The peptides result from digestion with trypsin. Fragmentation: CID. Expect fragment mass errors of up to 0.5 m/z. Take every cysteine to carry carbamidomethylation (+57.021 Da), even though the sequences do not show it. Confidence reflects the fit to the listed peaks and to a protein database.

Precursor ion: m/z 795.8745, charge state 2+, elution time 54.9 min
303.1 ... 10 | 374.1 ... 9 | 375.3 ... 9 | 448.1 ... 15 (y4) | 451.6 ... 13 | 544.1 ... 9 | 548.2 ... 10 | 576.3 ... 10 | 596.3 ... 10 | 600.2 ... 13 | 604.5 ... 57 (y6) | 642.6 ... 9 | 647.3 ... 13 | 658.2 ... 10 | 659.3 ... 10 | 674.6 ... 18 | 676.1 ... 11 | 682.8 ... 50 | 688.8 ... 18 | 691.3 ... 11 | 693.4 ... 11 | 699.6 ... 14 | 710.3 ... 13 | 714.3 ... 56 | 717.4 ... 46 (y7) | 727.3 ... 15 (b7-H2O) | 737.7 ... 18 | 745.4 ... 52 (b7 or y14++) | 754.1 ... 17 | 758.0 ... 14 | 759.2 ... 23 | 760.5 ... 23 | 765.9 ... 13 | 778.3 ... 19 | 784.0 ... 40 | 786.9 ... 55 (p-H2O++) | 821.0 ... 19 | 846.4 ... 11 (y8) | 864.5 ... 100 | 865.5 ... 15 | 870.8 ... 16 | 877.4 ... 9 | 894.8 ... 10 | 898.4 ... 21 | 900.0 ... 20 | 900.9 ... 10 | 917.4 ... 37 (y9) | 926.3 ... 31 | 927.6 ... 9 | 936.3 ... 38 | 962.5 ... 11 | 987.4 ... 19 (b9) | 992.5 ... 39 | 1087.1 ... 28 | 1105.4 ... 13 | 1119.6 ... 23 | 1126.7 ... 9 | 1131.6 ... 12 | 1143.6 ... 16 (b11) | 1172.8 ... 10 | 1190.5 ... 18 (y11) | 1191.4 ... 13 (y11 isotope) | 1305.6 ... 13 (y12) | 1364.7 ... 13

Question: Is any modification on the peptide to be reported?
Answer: Nope.

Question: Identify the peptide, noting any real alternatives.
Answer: {"TPSDCLAELGVSADR": 0.99}

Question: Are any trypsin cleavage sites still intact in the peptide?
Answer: No missed cleavages.

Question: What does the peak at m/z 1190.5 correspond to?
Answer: mz=1190.5; ion=y11; description=the last 11 residues (CLAELGVSADR), charge 1+

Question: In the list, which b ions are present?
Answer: b9 and b11.